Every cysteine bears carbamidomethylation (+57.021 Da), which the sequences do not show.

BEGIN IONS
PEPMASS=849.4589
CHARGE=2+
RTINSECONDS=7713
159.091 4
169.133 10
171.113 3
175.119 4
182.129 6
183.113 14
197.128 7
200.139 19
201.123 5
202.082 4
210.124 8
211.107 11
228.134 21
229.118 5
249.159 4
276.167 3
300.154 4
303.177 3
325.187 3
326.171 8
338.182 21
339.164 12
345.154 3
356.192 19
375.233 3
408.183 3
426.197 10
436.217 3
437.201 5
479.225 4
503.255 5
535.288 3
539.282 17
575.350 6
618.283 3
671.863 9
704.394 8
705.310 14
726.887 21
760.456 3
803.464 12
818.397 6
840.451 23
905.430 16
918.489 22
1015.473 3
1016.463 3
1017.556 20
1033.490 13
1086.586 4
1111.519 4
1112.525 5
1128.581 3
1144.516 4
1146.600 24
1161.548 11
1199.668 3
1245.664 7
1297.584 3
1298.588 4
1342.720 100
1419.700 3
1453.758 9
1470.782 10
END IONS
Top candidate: QVQPVEVDVESLVTR (99%)
Modified residues: none; Monoisotopic mass: 1696.8996 Da; Mass error: +2.2 ppm; Matched intensity: 72%; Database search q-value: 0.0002; From protein: Bacterio-opsin activator (aq_2056, O67839); Position in protein: 4-18; Species: Aquifex aeolicus; Neutral mass: 1696.903 Da; Peptide ends: one end was not made by the enzyme; Residues the ladder does not order: Q1-V2, S11-L12
Labelled peaks: 169.133 -> PV-CO internal, 175.119 -> y1, 183.113 -> SL-H2O internal, 197.128 -> PV internal, 200.139 -> a2, 201.123 -> SL internal, 210.124 -> b2-H2O, 211.107 -> b2-NH3, 228.134 -> b2, 229.118 -> VE internal, 276.167 -> y2, 325.187 -> VQP internal, 326.171 -> PVE internal, 338.182 -> b3-H2O, 339.164 -> b3-NH3, 356.192 -> b3, 375.233 -> y3, 436.217 -> b4-NH3, 535.288 -> b5-NH3, 575.350 -> y5, 671.863 -> y12^2, 704.394 -> y6, 726.887 -> y13-H2O^2, 803.464 -> y7, 840.451 -> parent-H2O^2, 918.489 -> y8, 1017.556 -> y9, 1128.581 -> y10-H2O, 1146.600 -> y10, 1245.664 -> y11, 1342.720 -> y12, 1453.758 -> y13-NH3, 1470.782 -> y13

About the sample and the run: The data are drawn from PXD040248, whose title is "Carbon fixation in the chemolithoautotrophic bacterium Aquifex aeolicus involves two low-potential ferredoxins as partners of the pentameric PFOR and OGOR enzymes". In terms of species, the sample is from Aquifex aeolicus. Sample details: strain: VF5; material: cells; medium: SME mineral medium with thiosulfate under H2/CO2; time: late exponential phase; extract: total protein extract (5% SDS), S-Trap digestion. The enzyme used for digestion was trypsin. MS instrument: Q Exactive | fragmentation: HCD.